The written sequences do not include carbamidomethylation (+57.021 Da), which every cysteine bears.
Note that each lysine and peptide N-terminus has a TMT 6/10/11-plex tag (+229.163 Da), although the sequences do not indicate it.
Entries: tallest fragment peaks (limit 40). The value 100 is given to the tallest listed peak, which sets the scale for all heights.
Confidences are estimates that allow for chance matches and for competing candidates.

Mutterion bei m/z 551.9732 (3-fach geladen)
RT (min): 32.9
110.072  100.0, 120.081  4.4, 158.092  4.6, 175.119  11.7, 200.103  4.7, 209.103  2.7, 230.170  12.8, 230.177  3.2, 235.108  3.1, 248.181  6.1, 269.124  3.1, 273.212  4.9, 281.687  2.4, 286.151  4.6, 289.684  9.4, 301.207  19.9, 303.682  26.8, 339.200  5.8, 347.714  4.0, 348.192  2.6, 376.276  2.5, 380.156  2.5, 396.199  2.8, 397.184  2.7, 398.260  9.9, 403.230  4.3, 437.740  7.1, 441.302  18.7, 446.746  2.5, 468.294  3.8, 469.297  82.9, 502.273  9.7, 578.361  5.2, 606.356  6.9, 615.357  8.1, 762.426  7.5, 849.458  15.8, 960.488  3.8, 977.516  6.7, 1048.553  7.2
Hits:
1) APAHAQSFLAQQR	confident, 99%
Modifications: only the fixed ones
Chemical formula: C70[13C]4H117N22[15N]O20
Theoretical neutral mass: 1652.8950 Da
Intensity explained: 91%
Backbone bonds with an ion: 10 of 12
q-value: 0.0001
Protein match: Protein Hook homolog 2 (HOOK2, Q96ED9)
Position in protein: 683-695
Measured neutral mass: 1652.898 Da
Residues whose order the peaks leave open: A10-Q12
Marked peaks: H immonium 110.07, F immonium 120.08, y1-NH3 158.09, y1 175.12, AQ internal 200.10, AH internal 209.10, tag ion 230.17, SF internal 235.11, a1 273.21, y2-NH3 286.15, b1 301.21, b4++ 303.68, b5++ 339.20, SFL internal 348.19, b2 398.26, b6++ 403.23, b7-H2O++ 437.74, a3 441.30, b7++ 446.75, b3 469.30, y4 502.27, a4 578.36, b4 606.36, y5 615.36, y6 762.43, y7 849.46, y8-NH3 960.49, y8 977.52, y9 1048.55

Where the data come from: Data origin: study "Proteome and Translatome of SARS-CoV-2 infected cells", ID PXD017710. Source species: Homo sapiens. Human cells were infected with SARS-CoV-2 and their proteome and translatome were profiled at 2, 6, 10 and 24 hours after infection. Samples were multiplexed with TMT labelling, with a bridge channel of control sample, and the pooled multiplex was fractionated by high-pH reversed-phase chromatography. Sample details: run type: fraction series; material: cells; fraction: 8. The proteins were cleaved with trypsin. Mass spectrometer Q Exactive HF, fragmentation HCD.